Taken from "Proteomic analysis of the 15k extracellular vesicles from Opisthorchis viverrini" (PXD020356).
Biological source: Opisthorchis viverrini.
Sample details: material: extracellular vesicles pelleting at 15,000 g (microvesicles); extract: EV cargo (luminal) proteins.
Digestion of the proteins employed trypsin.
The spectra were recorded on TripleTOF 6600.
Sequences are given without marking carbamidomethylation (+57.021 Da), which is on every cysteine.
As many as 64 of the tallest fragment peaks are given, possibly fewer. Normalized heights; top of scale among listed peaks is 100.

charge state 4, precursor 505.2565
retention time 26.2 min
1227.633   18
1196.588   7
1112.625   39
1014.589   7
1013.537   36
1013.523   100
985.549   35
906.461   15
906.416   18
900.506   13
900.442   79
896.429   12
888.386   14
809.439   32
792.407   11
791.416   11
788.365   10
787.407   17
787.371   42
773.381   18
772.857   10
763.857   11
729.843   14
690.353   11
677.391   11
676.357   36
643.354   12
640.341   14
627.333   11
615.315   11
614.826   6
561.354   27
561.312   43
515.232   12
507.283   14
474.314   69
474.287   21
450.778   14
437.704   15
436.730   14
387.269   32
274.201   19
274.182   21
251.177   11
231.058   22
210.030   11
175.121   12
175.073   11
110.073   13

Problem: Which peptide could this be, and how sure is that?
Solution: AHAHPLCLLVDDDSSLVR
Confidence: 0.99

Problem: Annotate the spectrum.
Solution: b8 (900.442), b7 (787.371), b10 (1112.625), y6 (676.357), b9 (1013.537), y3 (387.269), y8 (906.416), y7-H2O (773.381), b11 (1227.633), Imm-H (110.073), y1 (175.121), b14-H2O^2 (763.857), y14-H2O^2 (792.407), b17^3 (615.315), b6 (627.333), b14^2 (772.857)